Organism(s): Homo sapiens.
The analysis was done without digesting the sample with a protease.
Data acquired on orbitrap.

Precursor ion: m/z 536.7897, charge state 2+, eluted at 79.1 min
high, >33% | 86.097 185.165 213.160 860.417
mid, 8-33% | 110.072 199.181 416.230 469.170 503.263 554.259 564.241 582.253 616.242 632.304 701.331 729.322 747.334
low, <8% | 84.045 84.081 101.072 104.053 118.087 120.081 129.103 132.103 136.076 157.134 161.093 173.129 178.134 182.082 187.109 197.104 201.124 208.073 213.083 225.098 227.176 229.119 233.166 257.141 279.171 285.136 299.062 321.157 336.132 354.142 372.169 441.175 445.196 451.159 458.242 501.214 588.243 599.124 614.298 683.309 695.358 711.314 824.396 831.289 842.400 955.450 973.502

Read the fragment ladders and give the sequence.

The precursor is at m/z 536.7897, its charge is 2+, and its neutral mass is 1071.565 Da.

y fragments, read from the C-terminus, starting with one water and one proton (19.018):
y1 132.103: +113.085 = L/I
y2 279.171: +147.068 = F
y3 416.230: +137.059 = H
y4 503.263: +87.033 = S
y5 632.304: +129.041 = E
y6 747.334: +115.030 = D
y7 860.417: +113.083 = L/I
y8 973.502: +113.085 = L/I
Remaining mass between the last y ion and MH+: 99.07 = V

Peptide matched to the spectrum: VIIDESHFL, computed mass 1071.560 Da. The masses do not tell L from I, so that choice is not read from the ladders.

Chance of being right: 99%
Annotated peaks:
a2: 185.17
imm. L/I: 86.10
y7: 860.42
b2: 213.16
y6: 747.33
y6-H2O: 729.32
y3: 416.23
imm. H: 110.07
int DESH: 469.17
y5: 632.30
int II-CO: 199.18
y4: 503.26
int HF: 285.14
imm. F: 120.08
y7-H2O: 842.40
int SH: 225.10
int ESH: 354.14
int SHF: 372.17
int ID: 229.12
y5-H2O: 614.30
int ID-CO: 201.12
int ESHF: 501.21
int SH-CO: 197.10
int ESH-H2O: 336.13
y1: 132.10
y2: 279.17
y8: 973.50
int II: 227.18
int HF-CO: 257.14
int IDES: 445.20
imm. E-H2O: 84.05